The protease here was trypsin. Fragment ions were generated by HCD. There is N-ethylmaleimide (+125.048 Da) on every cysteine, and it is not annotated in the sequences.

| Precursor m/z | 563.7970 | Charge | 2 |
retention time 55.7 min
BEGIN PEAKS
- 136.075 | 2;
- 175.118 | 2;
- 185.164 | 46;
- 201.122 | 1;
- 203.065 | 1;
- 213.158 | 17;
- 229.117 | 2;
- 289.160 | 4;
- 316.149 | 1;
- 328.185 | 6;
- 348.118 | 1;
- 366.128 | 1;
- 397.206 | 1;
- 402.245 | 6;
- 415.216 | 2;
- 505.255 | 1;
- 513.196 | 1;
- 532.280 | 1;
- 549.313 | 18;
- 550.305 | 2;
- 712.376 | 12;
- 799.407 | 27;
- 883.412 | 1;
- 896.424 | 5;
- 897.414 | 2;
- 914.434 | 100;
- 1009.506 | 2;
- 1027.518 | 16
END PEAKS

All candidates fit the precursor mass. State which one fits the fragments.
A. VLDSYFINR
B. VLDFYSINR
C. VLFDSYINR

Choice A, VLDSYFINR. Match counts for b and y ions: 11 for A, 8 for B and 6 for C.

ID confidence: 99%
Peak identities: 914.434 -> y7, 185.164 -> a2, 799.407 -> y6, 549.313 -> y4, 213.158 -> b2, 1027.518 -> y8, 712.376 -> y5, 402.245 -> y3, 328.185 -> b3, 896.424 -> y7-H2O, 289.160 -> y2, 897.414 -> y7-NH3, 175.118 -> y1, 229.117 -> internal LD, 136.075 -> immonium Y, 1009.506 -> y8-H2O, 415.216 -> b4, 348.118 -> internal DSY-H2O, 532.280 -> y4-NH3, 316.149 -> internal LDS, 201.122 -> internal LD-CO, 505.255 -> y8-H2O(2+), 513.196 -> internal DSYF, 366.128 -> internal DSY, 203.065 -> internal DS, 397.206 -> b4-H2O